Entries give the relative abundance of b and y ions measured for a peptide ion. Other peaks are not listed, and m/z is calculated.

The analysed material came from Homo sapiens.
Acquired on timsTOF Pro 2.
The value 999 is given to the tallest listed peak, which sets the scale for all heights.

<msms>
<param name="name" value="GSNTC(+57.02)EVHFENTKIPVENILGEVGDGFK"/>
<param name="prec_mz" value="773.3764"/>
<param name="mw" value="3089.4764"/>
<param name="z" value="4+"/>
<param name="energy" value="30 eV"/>
<masses>294.181 351.203 461.237 466.230 523.251 622.320 688.780 751.362 808.384 809.370 921.468 971.952 1028.973 1030.039 1032.420 1034.552 1085.515 1142.057 1235.089</masses>
<heights>899 366 733 416 183 766 166 400 999 633 583 166 766 400 216 549 816 166 583</heights>
<ion>"y2+" "y3+" "y9++" "y4+" "y5+" "y6+" "b12++" "y7+" "y8+" "b14++" "y9+" "b17++" "b18++" "y19++" "b9+" "y10+" "b19++" "b20++" "b22++"</ion>
</msms>

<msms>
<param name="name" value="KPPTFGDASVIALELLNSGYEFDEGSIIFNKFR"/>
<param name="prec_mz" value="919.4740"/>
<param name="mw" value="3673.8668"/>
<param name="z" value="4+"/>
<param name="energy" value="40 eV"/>
<masses>564.325 571.324 824.478 954.960 1000.510 1011.981 1081.615 1189.587 1325.685</masses>
<heights>157 685 314 171 171 400 171 999 185</heights>
<ion>"y4+" "b5+" "y6+" "y16++" "b10+" "y17++" "y9+" "y20++" "y11+"</ion>
</msms>

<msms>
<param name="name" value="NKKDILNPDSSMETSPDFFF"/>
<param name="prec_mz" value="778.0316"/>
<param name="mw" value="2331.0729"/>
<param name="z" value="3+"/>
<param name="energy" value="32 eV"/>
<masses>313.155 371.240 413.743 460.223 462.269 486.267 519.783 599.351 606.815 672.303 672.335 712.435 736.856 759.335 787.380 826.478 830.896 879.422 923.531 936.936 1010.470 1084.004 1125.590 1472.705 1506.609</masses>
<heights>999 312 513 534 180 347 173 333 479 208 652 354 333 69 340 243 597 284 180 291 389 583 354 146 69</heights>
<ion>"y2+" "b3+" "b7++" "y3+" "b8++" "b4+" "b9++" "b5+" "b11++" "y5+" "b12++" "b6+" "b13++" "y6+" "b14++" "b7+" "b15++" "b16++" "b8+" "b17++" "b18++" "b19++" "b10+" "b13+" "y13+"</ion>
</msms>

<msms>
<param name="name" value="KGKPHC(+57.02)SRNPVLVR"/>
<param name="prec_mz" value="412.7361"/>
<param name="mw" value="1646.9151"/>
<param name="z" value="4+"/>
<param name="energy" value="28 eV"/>
<masses>274.187 387.271 398.200 427.272 470.788 486.340 533.272 550.803 583.393 619.333 667.859 697.436 1065.537</masses>
<heights>376 670 118 552 400 259 705 999 752 752 787 694 270</heights>
<ion>"y2+" "y3+" "b7++" "y7++" "y8++" "y4+" "b9++" "y9++" "y5+" "y10++" "y11++" "y6+" "b9+"</ion>
</msms>

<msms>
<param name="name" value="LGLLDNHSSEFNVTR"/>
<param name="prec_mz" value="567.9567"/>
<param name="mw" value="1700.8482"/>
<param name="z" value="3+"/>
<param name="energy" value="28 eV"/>
<masses>276.167 284.197 375.235 382.208 489.278 538.760 595.781 636.346 653.295 709.837 763.410 765.389 766.379 794.889 850.442 852.421 939.453 1076.512 1190.555 1305.582</masses>
<heights>107 107 719 451 687 430 806 870 999 827 107 806 634 698 269 419 666 483 247 118</heights>
<ion>"y2+" "b3+" "y3+" "b7++" "y4+" "y9++" "y10++" "y5+" "y11++" "y12++" "b7+" "y6+" "y13++" "y14++" "b8+" "y7+" "y8+" "y9+" "y10+" "y11+"</ion>
</msms>

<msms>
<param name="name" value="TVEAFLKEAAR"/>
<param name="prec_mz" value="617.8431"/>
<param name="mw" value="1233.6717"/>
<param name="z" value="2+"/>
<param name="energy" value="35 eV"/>
<masses>330.166 401.203 574.331 687.415 834.483 905.520 1034.563</masses>
<heights>551 723 999 500 568 844 706</heights>
<ion>"b3+" "b4+" "y5+" "y6+" "y7+" "y8+" "y9+"</ion>
</msms>